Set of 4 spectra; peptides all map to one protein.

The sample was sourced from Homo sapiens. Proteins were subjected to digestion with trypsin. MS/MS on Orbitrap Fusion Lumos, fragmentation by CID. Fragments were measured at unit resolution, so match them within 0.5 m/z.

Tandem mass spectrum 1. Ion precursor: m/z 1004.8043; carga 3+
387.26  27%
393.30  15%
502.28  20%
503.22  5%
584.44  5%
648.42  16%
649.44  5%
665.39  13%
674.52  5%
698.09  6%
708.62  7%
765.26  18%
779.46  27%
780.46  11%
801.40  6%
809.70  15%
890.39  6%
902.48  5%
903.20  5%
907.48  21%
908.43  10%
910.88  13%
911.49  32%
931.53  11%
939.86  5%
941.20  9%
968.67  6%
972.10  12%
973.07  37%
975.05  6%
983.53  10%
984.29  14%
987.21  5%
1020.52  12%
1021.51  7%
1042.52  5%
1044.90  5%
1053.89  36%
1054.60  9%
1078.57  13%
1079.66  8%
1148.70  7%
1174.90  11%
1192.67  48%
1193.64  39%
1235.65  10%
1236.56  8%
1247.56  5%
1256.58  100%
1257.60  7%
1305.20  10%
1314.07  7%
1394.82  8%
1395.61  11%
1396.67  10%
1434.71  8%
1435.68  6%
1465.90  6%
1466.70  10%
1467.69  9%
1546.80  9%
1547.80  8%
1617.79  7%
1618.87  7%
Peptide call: (tmt)-YPGTPADFNPGSLAC(cam)SQLQNYDPDR
Confidence: 0.99
What each peak is:
* 387.26 = y3
* 502.28 = y4
* 665.39 = y5
* 779.46 = y6
* 907.48 = y7
* 1020.52 = y8
* 1148.70 = y9
* 1235.65 = y10
* 1395.61 = y11
* 1466.70 = y12
* 910.88 = y16^2
* 393.30 = b1
* 648.42 = b4
* 931.53 = b7
* 1078.57 = b8
* 1192.67 = b9
* 1546.80 = b13
* 1617.79 = b14
* 809.70 = b14^2
* 1053.89 = b18^2
* 1174.90 = b20^2
* 1256.58 = b21^2
* 890.39 = y7-NH3
* 708.62 = b12-H2O^2
* 503.22 = y4 M+1
* 649.44 = b4 M+1
* 780.46 = y6 M+1
* 908.43 = y7 M+1
* 1021.51 = y8 M+1
* 1079.66 = b8 M+1
* 1193.64 = b9 M+1
* 1236.56 = y10 M+1
* 1396.67 = y11 M+1
* 1467.69 = y12 M+1
* 1547.80 = b13 M+1
* 1618.87 = b14 M+1

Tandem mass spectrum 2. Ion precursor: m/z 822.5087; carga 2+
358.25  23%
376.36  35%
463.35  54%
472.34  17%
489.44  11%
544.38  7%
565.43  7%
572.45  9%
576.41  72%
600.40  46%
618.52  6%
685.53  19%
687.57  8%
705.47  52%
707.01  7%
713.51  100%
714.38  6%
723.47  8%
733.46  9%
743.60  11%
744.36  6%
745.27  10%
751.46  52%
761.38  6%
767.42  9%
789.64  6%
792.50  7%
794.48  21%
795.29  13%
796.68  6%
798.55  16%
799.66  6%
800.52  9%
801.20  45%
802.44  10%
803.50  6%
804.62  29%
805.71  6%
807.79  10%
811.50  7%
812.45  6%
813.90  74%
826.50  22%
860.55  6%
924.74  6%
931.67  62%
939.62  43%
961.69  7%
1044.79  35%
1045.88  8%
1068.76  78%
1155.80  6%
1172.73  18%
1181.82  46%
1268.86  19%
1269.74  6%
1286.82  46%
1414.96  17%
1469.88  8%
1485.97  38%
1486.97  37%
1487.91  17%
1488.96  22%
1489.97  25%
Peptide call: (tmt)-QNQLILEISK(tmt)
Confidence: 0.99
What each peak is:
* 376.36 = y1
* 463.35 = y2
* 576.41 = y3
* 705.47 = y4
* 931.67 = y6
* 1044.79 = y7
* 1172.73 = y8
* 1286.82 = y9
* 358.25 = b1
* 472.34 = b2
* 600.40 = b3
* 713.51 = b4
* 826.50 = b5
* 939.62 = b6
* 1068.76 = b7
* 1181.82 = b8
* 1268.86 = b9
* 687.57 = y4-H2O
* 800.52 = y5-H2O
* 1155.80 = y8-NH3
* 572.45 = a3
* 685.53 = a4
* 798.55 = a5
* 813.90 = parent-H2O^2
* 714.38 = b4 M+1
* 1045.88 = y7 M+1

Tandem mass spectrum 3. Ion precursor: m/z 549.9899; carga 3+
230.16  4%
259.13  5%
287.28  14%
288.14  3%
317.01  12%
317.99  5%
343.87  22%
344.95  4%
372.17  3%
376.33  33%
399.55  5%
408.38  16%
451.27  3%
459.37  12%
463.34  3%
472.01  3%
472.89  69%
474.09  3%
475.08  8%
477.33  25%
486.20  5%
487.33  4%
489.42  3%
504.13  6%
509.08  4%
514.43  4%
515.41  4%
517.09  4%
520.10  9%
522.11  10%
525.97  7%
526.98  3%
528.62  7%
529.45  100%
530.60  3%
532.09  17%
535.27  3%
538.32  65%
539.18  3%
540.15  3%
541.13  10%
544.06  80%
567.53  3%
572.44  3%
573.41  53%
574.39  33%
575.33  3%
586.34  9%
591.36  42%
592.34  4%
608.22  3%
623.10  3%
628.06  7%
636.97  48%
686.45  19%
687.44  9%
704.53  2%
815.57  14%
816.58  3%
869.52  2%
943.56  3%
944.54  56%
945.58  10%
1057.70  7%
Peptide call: (tmt)-ETIIEELNTK(tmt)
Confidence: 0.99
What each peak is:
* 376.33 = y1
* 477.33 = y2
* 591.36 = y3
* 704.53 = y4
* 538.32 = y7^2
* 573.41 = b3
* 686.45 = b4
* 815.57 = b5
* 944.54 = b6
* 472.89 = b6^2
* 1057.70 = b7
* 529.45 = b7^2
* 636.97 = b9^2
* 459.37 = y2-H2O
* 287.28 = b3^2 or y3-H2O^2
* 343.87 = b4^2 or y4-H2O^2
* 408.38 = b5^2 or y5-H2O^2
* 544.06 = parent-H2O^3
* 592.34 = y3 M+1
* 816.58 = b5 M+1
* 945.58 = b6 M+1

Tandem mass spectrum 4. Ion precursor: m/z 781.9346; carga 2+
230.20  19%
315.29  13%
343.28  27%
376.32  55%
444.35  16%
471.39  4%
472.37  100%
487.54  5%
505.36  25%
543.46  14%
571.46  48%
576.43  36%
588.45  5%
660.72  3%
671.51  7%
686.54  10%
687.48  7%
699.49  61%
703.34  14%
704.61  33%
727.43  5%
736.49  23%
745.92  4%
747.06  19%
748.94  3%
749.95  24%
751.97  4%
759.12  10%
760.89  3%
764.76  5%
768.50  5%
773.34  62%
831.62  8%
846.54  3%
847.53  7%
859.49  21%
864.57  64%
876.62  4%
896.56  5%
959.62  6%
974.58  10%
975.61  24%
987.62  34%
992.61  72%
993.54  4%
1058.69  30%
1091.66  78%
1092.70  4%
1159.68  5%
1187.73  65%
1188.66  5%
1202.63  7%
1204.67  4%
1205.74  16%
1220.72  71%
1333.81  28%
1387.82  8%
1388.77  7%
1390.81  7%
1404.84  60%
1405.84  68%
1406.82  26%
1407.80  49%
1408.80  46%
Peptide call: (tmt)-LEVQC(cam)QAEK(tmt)
Confidence: 0.99
What each peak is:
* 376.32 = y1
* 505.36 = y2
* 576.43 = y3
* 704.61 = y4
* 864.57 = y5
* 992.61 = y6
* 1091.66 = y7
* 1220.72 = y8
* 343.28 = b1
* 472.37 = b2
* 571.46 = b3
* 699.49 = b4
* 859.49 = b5
* 987.62 = b6
* 1058.69 = b7
* 1187.73 = b8
* 487.54 = y2-H2O
* 686.54 = y4-H2O
* 846.54 = y5-H2O
* 847.53 = y5-NH3
* 974.58 = y6-H2O
* 975.61 = y6-NH3
* 1202.63 = y8-H2O
* 315.29 = a1
* 444.35 = a2
* 543.46 = a3
* 671.51 = a4
* 831.62 = a5
* 959.62 = a6
* 1159.68 = a8
* 773.34 = parent-H2O^2
* 993.54 = y6 M+1
* 1092.70 = y7 M+1
* 1188.66 = b8 M+1

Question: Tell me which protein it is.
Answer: A-kinase anchor protein 9 (AKAP9, Q99996).